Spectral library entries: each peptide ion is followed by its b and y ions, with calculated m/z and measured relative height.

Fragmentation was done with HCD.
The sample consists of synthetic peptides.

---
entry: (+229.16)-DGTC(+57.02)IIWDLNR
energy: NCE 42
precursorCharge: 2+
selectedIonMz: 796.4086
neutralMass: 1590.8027
MZ: [175.119, 289.162, 345.197, 402.246, 503.266, 517.273, 545.279, 663.297, 703.352, 776.381, 816.436, 889.465, 929.520, 1089.551, 1190.599, 1247.620, 1417.698]
rel_int: [629, 120, 380, 999, 210, 100, 20, 649, 70, 380, 60, 140, 20, 20, 80, 110, 10]
annotation: ["y1", "y2", "b1", "y3", "b3", "y4", "y8(2+)", "b4", "y5", "b5", "y6", "b6", "y7", "y8", "y9", "y10", "b10"]

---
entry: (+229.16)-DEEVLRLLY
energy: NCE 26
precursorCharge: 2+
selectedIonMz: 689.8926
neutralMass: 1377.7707
MZ: [295.165, 345.197, 474.240, 486.272, 542.814, 599.356, 603.282, 702.351, 776.503, 815.435, 905.545, 1034.588]
rel_int: [50, 210, 120, 440, 180, 999, 170, 250, 160, 120, 170, 250]
annotation: ["y2", "b1", "b2", "b6(2+)", "b7(2+)", "b8(2+)", "b3", "b4", "y6", "b5", "y7", "y8"]

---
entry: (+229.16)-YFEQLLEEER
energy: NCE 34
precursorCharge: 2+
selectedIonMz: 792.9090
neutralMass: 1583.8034
MZ: [175.119, 304.162, 393.234, 433.204, 540.302, 562.247, 669.345, 675.331, 788.415, 797.403, 910.487, 916.473, 1023.571, 1045.516, 1152.614, 1192.584, 1281.656, 1410.699]
rel_int: [799, 999, 599, 420, 240, 110, 450, 130, 150, 719, 689, 300, 360, 200, 430, 549, 310, 210]
annotation: ["y1", "y2", "b1", "y3", "b2", "y4", "b3", "y5", "y6", "b4", "b5", "y7", "b6", "y8", "b7", "y9", "b8", "b9"]